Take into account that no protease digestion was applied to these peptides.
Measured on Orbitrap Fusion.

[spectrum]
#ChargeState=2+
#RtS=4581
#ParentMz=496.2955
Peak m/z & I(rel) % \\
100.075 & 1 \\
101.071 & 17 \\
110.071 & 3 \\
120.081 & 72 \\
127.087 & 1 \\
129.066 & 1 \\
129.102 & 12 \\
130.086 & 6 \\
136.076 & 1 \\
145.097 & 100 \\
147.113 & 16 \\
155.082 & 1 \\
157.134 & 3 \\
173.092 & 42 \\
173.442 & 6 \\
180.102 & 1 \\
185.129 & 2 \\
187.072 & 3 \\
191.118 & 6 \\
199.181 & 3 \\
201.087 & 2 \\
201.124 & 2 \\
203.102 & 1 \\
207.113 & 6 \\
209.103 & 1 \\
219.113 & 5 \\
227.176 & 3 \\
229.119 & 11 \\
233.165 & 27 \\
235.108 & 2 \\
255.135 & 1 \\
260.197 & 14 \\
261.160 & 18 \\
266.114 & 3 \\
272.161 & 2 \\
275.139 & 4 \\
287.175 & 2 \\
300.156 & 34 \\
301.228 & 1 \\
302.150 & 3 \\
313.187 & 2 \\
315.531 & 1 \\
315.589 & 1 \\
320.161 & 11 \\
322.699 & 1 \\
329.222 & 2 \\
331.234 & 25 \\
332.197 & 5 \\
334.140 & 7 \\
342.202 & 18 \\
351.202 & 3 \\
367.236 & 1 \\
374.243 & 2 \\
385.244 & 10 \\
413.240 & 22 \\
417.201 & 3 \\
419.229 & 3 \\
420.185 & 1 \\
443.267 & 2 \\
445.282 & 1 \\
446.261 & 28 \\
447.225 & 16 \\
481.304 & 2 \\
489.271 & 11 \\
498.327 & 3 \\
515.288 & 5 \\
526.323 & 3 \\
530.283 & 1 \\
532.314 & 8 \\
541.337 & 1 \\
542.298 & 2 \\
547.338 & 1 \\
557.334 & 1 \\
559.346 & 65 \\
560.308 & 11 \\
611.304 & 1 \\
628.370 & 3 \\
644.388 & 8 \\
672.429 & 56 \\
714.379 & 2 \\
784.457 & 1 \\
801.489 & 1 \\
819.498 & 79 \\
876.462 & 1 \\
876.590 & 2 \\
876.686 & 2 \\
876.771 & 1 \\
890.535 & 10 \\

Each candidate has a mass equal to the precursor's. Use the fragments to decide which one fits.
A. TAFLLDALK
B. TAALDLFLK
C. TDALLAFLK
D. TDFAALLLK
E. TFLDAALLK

Answer: A
Matched ions (b and y): 10 for A, 5 for B, 3 for C, 3 for D and 3 for E.

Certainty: firm, 99%
Fragment matches:
120.08  imm F
129.10  y1-H2O
130.09  y1-NH3
145.10  a2
147.11  y1
155.08  b2-H2O
157.13  internal AL-CO
173.09  b2
185.13  internal AL
187.07  internal DA
191.12  internal AF-CO
199.18  internal LL-CO
201.12  internal LD-CO
219.11  internal AF
227.18  internal LL
229.12  internal LD
233.17  internal FL-CO
260.20  y2
261.16  internal FL
300.16  internal LDA
302.15  b3-H2O
320.16  b3
331.23  y3
332.20  internal AFL
342.20  internal LLD
374.24  internal FLL
413.24  internal LLDA
445.28  internal AFLL
446.26  y4
489.27  internal FLLD
541.34  y5-H2O
559.35  y5
672.43  y6
714.38  b7-H2O
801.49  y7-H2O
819.50  y7
890.54  y8